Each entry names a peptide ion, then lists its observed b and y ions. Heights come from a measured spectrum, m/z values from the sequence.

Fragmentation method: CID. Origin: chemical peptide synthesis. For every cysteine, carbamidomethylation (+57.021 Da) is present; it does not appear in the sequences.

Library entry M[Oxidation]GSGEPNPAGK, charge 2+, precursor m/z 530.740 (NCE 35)
204.13 : 114 <y2>
205.06 : 305 <b2>
275.17 : 33 <y3>
292.10 : 132 <b3>
292.16 : 132 <y6^2+>
349.12 : 58 <b4>
356.68 : 24 <y7^2+>
372.22 : 392 <y4>
385.20 : 69 <y8^2+>
457.22 : 78 <y10^2+>
478.16 : 674 <b5>
486.27 : 158 <y5>
575.21 : 3 <b6>
583.32 : 999 <y6>
689.26 : 220 <b7>
712.36 : 108 <y7>
769.38 : 548 <y8>
786.31 : 22 <b8>
856.42 : 188 <y9>
857.35 : 232 <b9>
913.44 : 98 <y10>
914.37 : 94 <b10>

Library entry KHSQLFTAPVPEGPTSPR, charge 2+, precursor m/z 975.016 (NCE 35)
272.17 : 1 <y2>
353.19 : 14 <b3>
359.20 : 14 <y3>
460.25 : 6 <y4>
470.25 : 14 <y9^2+>
554.29 : 9 <y11^2+>
555.31 : 4 <b10^2+>
557.30 : 35 <y5>
594.34 : 66 <b5>
614.33 : 377 <y6>
668.36 : 11 <b12^2+>
678.35 : 22 <y13^2+>
741.40 : 116 <b6>
743.37 : 30 <y7>
745.39 : 82 <b14^2+>
795.92 : 26 <b15^2+>
839.43 : 43 <b16^2+>
840.42 : 615 <y8>
842.44 : 240 <y16^2+>
842.45 : 240 <b7>
887.96 : 21 <b17^2+>
910.97 : 265 <y17^2+>
913.49 : 541 <b8>
939.49 : 104 <y9>
1010.54 : 20 <b9>
1036.54 : 999 <y10>
1107.58 : 316 <y11>
1109.61 : 395 <b10>
1206.66 : 10 <b11>
1208.63 : 372 <y12>
1335.71 : 142 <b12>
1355.70 : 288 <y13>
1392.73 : 5 <b13>
1468.78 : 89 <y14>
1590.83 : 4 <b15>
1596.84 : 61 <y15>
1677.86 : 16 <b16>
1683.87 : 116 <y16>
1774.91 : 9 <b17>

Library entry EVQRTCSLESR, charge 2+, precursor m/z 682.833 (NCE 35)
229.12 : 5 <b2>
262.15 : 595 <y2>
296.16 : 2 <y5^2+>
357.18 : 12 <b3>
391.19 : 58 <y3>
431.20 : 13 <b7^2+>
487.74 : 18 <b8^2+>
504.28 : 79 <y4>
504.75 : 79 <y8^2+>
513.28 : 73 <b4>
552.26 : 14 <b9^2+>
568.78 : 38 <y9^2+>
591.31 : 124 <y5>
614.33 : 23 <b5>
618.31 : 688 <y10^2+>
751.34 : 152 <y6>
774.36 : 45 <b6>
852.39 : 314 <y7>
861.39 : 50 <b7>
974.47 : 193 <b8>
1008.49 : 6 <y8>
1103.52 : 999 <b9>
1136.55 : 2 <y9>
1190.55 : 108 <b10>
1235.62 : 1 <y10>

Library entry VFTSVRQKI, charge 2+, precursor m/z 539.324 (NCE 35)
247.14 : 455 <b2>
260.20 : 42 <y2>
322.22 : 10 <y5^2+>
348.19 : 135 <b3>
365.73 : 50 <y6^2+>
388.26 : 26 <y3>
409.73 : 5 <b7^2+>
416.26 : 687 <y7^2+>
435.22 : 14 <b4>
473.78 : 267 <b8^2+>
489.79 : 619 <y8^2+>
544.36 : 120 <y4>
643.42 : 143 <y5>
690.39 : 104 <b6>
730.46 : 429 <y6>
818.45 : 121 <b7>
831.50 : 999 <y7>
946.55 : 40 <b8>
978.57 : 37 <y8>

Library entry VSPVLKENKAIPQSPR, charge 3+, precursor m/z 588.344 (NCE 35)
175.12 : 9 <y1>
187.11 : 28 <b2>
244.13 : 2 <y4^2+>
272.17 : 39 <y2>
284.16 : 28 <b3>
292.66 : 198 <y5^2+>
349.20 : 22 <y6^2+>
359.20 : 35 <y3>
383.23 : 22 <b4>
434.25 : 1 <b8^2+>
448.77 : 29 <y8^2+>
487.26 : 32 <y4>
496.31 : 32 <b5>
498.30 : 413 <b9^2+>
505.79 : 104 <y9^2+>
533.82 : 57 <b10^2+>
570.31 : 47 <y10^2+>
584.32 : 199 <y5>
624.41 : 8 <b6>
634.36 : 73 <y11^2+>
638.88 : 4 <b12^2+>
690.90 : 203 <y12^2+>
697.40 : 116 <y6>
702.91 : 5 <b13^2+>
740.44 : 87 <y13^2+>
746.43 : 15 <b14^2+>
753.45 : 39 <b7>
768.44 : 157 <y7>
788.96 : 999 <y14^2+>
794.96 : 3 <b15^2+>
832.48 : 79 <y15^2+>
867.49 : 10 <b8>
896.53 : 24 <y8>
995.59 : 33 <b9>
1010.57 : 4 <y9>
1066.63 : 5 <b10>
1139.62 : 2 <y10>
1179.71 : 44 <b11>

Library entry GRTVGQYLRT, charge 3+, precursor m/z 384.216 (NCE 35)
120.07 : 24 <y1>
158.09 : 2 <b3^2+>
195.13 : 39 <y3^2+>
207.63 : 20 <b4^2+>
214.13 : 16 <b2>
236.14 : 36 <b5^2+>
276.66 : 521 <y4^2+>
300.17 : 979 <b6^2+>
315.18 : 13 <b3>
340.69 : 97 <y5^2+>
369.20 : 84 <y6^2+>
381.70 : 1 <b7^2+>
389.25 : 421 <y3>
414.25 : 224 <b4>
418.73 : 1 <y7^2+>
438.24 : 102 <b8^2+>
469.26 : 2 <y8^2+>
471.27 : 121 <b5>
516.29 : 214 <b9^2+>
547.31 : 9 <y9^2+>
552.31 : 999 <y4>
599.33 : 248 <b6>
680.37 : 15 <y5>
737.39 : 9 <y6>
762.39 : 28 <b7>
875.47 : 1 <b8>

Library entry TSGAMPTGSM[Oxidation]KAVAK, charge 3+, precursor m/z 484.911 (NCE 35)
147.11 : 2 <y1>
159.11 : 2 <y3^2+>
189.09 : 94 <b2>
194.63 : 1 <y4^2+>
218.15 : 2 <y2>
246.11 : 7 <b3>
258.68 : 2 <y5^2+>
317.15 : 17 <b4>
317.22 : 17 <y3>
332.20 : 2 <y6^2+>
388.26 : 9 <y4>
404.22 : 8 <y8^2+>
448.19 : 75 <b5>
454.75 : 15 <y9^2+>
503.27 : 119 <y10^2+>
516.35 : 5 <y5>
533.24 : 12 <b11^2+>
545.24 : 5 <b6>
568.76 : 116 <b12^2+>
568.79 : 116 <y11^2+>
604.31 : 62 <y12^2+>
618.29 : 13 <b13^2+>
632.82 : 999 <y13^2+>
646.29 : 7 <b7>
653.81 : 20 <b14^2+>
663.39 : 17 <y6>
676.34 : 138 <y14^2+>
703.31 : 1 <b8>
750.42 : 1 <y7>
790.34 : 1 <b9>
807.44 : 1 <y8>
937.38 : 1 <b10>
1005.54 : 1 <y10>
1065.47 : 1 <b11>
1136.51 : 1 <b12>
1136.58 : 1 <y11>

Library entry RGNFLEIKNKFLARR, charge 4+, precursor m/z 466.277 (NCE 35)
134.76 : 1 <y3^3+>
164.59 : 1 <b3^2+>
166.11 : 7 <y2^2+>
172.45 : 4 <y4^3+>
175.12 : 171 <y1>
214.13 : 7 <b2>
221.47 : 20 <y5^3+>
238.12 : 9 <b4^2+>
258.17 : 38 <y4^2+>
264.17 : 2 <y6^3+>
294.67 : 41 <b5^2+>
302.19 : 22 <y7^3+>
320.19 : 23 <b8^3+>
328.17 : 159 <b3>
331.22 : 83 <y2>
331.71 : 83 <y5^2+>
344.89 : 89 <y8^3+>
358.20 : 19 <b9^3+>
359.19 : 48 <b6^2+>
395.76 : 107 <y6^2+>
400.90 : 70 <b10^3+>
402.26 : 84 <y3>
425.59 : 30 <y10^3+>
449.92 : 90 <b11^3+>
452.78 : 477 <y7^2+>
475.24 : 454 <b4>
479.78 : 25 <b8^2+>
511.30 : 26 <b13^3+>
512.31 : 53 <y12^3+>
515.34 : 266 <y4>
516.82 : 889 <y8^2+>
563.33 : 122 <b14^3+>
569.33 : 106 <y14^3+>
573.37 : 428 <y9^2+>
588.33 : 161 <b5>
600.85 : 61 <b10^2+>
637.89 : 999 <y10^2+>
662.41 : 44 <y5>
674.38 : 22 <b11^2+>
694.43 : 67 <y11^2+>
717.37 : 434 <b6>
766.44 : 9 <b13^2+>
790.50 : 7 <y6>
824.99 : 8 <y13^2+>
830.45 : 69 <b7>
844.49 : 7 <b14^2+>
853.50 : 13 <y14^2+>
958.55 : 10 <b8>
1072.59 : 1 <b9>

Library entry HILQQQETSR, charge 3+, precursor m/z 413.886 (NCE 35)
126.08 : 1 <b2^2+>
131.58 : 1 <y2^2+>
175.12 : 40 <y1>
182.10 : 6 <y3^2+>
182.62 : 6 <b3^2+>
246.62 : 161 <y4^2+>
246.65 : 161 <b4^2+>
251.15 : 23 <b2>
262.15 : 47 <y2>
310.65 : 598 <y5^2+>
310.68 : 598 <b5^2+>
363.20 : 366 <y3>
364.23 : 159 <b3>
374.68 : 773 <y6^2+>
374.71 : 773 <b6^2+>
438.71 : 16 <y7^2+>
439.23 : 363 <b7^2+>
489.75 : 15 <b8^2+>
492.24 : 999 <y4>
492.29 : 999 <b4>
495.25 : 12 <y8^2+>
533.27 : 10 <b9^2+>
620.30 : 336 <y5>
620.35 : 336 <b5>
748.36 : 49 <y6>
748.41 : 49 <b6>
877.45 : 1 <b7>

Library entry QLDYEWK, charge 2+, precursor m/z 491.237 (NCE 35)
147.11 : 46 <y1>
242.15 : 59 <b2>
313.15 : 9 <y4^2+>
333.19 : 999 <y2>
357.18 : 21 <b3>
370.67 : 98 <y5^2+>
427.21 : 9 <y6^2+>
462.23 : 960 <y3>
520.24 : 6 <b4>
625.30 : 399 <y4>
649.28 : 146 <b5>
740.33 : 494 <y5>
835.36 : 26 <b6>
853.41 : 22 <y6>

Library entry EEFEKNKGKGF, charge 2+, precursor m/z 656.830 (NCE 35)
223.11 : 34 <y2>
259.09 : 62 <b2>
351.20 : 93 <y3>
389.73 : 55 <y7^2+>
406.16 : 19 <b3>
408.22 : 224 <y4>
454.25 : 66 <y8^2+>
527.79 : 721 <y9^2+>
535.20 : 99 <b4>
536.32 : 999 <y5>
545.78 : 993 <b9^2+>
574.29 : 329 <b10^2+>
592.31 : 314 <y10^2+>
650.36 : 267 <y6>
663.30 : 21 <b5>
777.34 : 47 <b6>
778.46 : 390 <y7>
905.44 : 146 <b7>
907.50 : 95 <y8>
962.46 : 85 <b8>
1054.57 : 145 <y9>

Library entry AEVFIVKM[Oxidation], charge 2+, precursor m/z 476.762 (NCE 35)
166.05 : 255 <y1>
201.09 : 557 <b2>
294.15 : 343 <y2>
300.16 : 341 <b3>
327.19 : 13 <y5^2+>
376.72 : 343 <y6^2+>
393.22 : 554 <y3>
394.24 : 107 <b7^2+>
441.24 : 32 <y7^2+>
447.22 : 220 <b4>
506.30 : 502 <y4>
560.31 : 331 <b5>
653.37 : 999 <y5>
659.38 : 457 <b6>
752.44 : 599 <y6>
787.47 : 281 <b7>
881.48 : 5 <y7>